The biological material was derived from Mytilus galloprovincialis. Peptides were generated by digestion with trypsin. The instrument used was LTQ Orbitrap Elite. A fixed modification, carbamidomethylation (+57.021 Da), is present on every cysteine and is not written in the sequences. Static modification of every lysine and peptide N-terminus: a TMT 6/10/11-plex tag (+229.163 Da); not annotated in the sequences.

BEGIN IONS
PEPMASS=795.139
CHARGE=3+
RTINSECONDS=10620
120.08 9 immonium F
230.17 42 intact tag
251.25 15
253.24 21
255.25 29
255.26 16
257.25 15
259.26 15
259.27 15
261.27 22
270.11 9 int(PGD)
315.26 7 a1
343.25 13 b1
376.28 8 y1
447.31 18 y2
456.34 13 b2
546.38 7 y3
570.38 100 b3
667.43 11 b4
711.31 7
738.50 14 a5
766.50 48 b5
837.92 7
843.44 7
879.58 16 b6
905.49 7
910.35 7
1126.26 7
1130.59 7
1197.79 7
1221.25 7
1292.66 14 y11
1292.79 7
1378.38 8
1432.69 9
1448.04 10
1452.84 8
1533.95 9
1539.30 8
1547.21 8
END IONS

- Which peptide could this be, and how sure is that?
  ILNPVILVPGDGGSEFVAK
Probability correct: 99%
Other contenders: n/a